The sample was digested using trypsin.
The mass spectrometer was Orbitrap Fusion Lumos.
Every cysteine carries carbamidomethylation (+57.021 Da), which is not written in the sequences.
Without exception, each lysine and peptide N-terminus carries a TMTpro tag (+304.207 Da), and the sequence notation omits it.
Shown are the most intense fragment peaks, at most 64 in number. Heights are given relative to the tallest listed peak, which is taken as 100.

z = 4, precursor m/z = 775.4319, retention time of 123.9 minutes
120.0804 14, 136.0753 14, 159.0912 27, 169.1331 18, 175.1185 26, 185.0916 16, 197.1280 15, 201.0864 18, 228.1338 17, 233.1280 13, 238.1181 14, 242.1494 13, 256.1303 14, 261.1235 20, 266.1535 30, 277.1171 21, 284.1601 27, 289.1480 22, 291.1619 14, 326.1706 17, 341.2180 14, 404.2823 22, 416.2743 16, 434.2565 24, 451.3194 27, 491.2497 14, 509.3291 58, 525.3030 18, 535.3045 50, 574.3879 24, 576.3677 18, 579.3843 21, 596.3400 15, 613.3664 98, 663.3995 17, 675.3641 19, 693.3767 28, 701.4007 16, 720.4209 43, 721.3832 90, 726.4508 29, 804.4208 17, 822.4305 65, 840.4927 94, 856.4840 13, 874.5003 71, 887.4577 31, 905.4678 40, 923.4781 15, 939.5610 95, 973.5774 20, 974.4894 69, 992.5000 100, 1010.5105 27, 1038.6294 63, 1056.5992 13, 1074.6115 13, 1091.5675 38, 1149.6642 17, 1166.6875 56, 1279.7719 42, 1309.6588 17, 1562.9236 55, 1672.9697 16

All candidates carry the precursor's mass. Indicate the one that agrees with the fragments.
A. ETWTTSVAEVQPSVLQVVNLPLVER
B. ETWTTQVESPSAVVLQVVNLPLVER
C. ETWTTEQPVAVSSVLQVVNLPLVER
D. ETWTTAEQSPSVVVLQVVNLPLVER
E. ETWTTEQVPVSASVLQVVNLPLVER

Answer: A

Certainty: 99%
Matched peaks:
mz,ion
159.09,Imm-W
175.12,y1
185.09,internal PS
201.09,internal AE
228.13,internal VQ
242.15,internal LQ
284.16,internal PSV
341.22,internal VLQ
434.26,b1
525.30,internal PSVLQ
535.30,b2
596.34,y5-NH3
613.37,y5
721.38,b3
726.45,y6
804.42,b4-H2O
822.43,b4
840.49,y7
905.47,b5-H2O
923.48,b5
939.56,y8
992.50,b6-H2O
1010.51,b6
1038.63,y9
1091.57,b7-H2O
1149.66,y10-NH3
1166.69,y10
1279.77,y11
1309.66,b9
1562.92,y14
1672.97,y15-H2O